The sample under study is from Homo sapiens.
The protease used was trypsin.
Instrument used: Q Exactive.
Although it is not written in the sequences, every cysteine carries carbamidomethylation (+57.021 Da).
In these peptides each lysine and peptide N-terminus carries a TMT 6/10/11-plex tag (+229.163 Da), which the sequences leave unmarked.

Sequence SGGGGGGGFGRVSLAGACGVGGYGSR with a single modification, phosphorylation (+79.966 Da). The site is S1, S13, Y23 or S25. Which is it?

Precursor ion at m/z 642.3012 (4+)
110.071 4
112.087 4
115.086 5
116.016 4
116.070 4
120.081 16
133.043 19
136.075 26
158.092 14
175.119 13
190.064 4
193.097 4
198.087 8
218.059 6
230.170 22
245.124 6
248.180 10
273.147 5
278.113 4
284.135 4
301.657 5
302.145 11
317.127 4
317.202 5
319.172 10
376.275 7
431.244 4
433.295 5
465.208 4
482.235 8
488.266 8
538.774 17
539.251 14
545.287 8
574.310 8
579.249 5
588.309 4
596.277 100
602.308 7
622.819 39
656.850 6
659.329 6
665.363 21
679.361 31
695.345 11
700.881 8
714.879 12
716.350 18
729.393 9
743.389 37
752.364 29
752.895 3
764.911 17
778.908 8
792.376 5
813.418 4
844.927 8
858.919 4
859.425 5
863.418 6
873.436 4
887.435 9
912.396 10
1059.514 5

The site of modification is S13; the peptide is SGGGGGGGFGRVS(ph)LAGACGVGGYGSR. The signal assigned to y5 at 539.251, y6 at 596.277 and y8 at 752.364 is compatible with S13 and not with Y23. For b4 at 488.266, b11 2+ at 538.774 and b8 at 716.350, S13 gives a match and placement on S1 gives none. Judged by y5 at 539.251, y6 at 596.277 and y8 at 752.364, the fit is to S13 and not to S25.

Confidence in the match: 99%
Annotation:
- y1, 175.12
- y3, 319.17
- y4, 482.24
- y5, 539.25
- y6, 596.28
- y7, 695.35
- y8, 752.36
- y9, 912.40
- b1, 317.20
- b3, 431.24
- b4, 488.27
- b5, 545.29
- b6, 602.31
- b7, 659.33
- b8, 716.35
- b9, 863.42
- b11 2+, 538.77
- b12 2+, 588.31
- b16 2+, 792.38
- y1-NH3, 158.09
- y2-NH3, 245.12
- y3-NH3, 302.15
- y4-NH3, 465.21
- y6-NH3, 579.25
- b11-NH3, 1059.51
- b13-H3PO4 2+, 622.82
- b14-H3PO4 2+, 679.36
- b15-H3PO4 2+, 714.88
- b16-H3PO4 2+, 743.39
- b17-H3PO4 2+, 778.91
- b18-H3PO4 2+, 858.92
- b19-H3PO4 2+, 887.44
- a6, 574.31
- CG-CO internal, 190.06
- CG internal, 218.06
- GGY internal, 278.11
- CGV internal, 317.13
- immonium R-NH3, 112.09
- immonium F, 120.08
- immonium C(cam), 133.04
- immonium Y, 136.08
- whole tag, 230.17
- b18-H3PO4 2+ iso1, 859.43